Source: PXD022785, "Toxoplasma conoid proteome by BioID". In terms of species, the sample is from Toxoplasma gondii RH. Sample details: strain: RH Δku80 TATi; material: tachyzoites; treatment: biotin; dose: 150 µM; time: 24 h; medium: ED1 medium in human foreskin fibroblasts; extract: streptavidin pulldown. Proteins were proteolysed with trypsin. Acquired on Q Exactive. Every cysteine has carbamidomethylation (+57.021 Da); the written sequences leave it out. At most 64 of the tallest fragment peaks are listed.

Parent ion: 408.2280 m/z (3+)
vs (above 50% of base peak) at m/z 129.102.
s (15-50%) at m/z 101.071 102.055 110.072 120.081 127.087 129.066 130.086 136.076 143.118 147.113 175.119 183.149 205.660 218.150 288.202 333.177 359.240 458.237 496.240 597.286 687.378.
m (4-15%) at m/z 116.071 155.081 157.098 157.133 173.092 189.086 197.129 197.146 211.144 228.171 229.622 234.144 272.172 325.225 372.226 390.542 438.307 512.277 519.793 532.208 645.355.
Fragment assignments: y1 147.11, y2 218.15, y3 333.18, y4 496.24, y5 597.29, b2 228.17, b3 325.23, b4 438.31, y1-H2O 129.10, y1-NH3 130.09, b2-NH3 211.14, immonium Y 136.08
Best hit: KVPISTTYDAK (99%)
Molecular formula: C55H91N13O18
Calculated monoisotopic mass: 1221.6605 Da
Error: +1.4 ppm
Explained intensity: 42%
Backbone bonds with an ion: 8 of 10
Protein match: ER lumen protein-retaining receptor (BN1205_027580, B6KRG6)
Residues: 83-93
Species: Toxoplasma gondii
Neutral mass: 1221.662 Da
Stretches of unproven order: K1-V2, S5-T6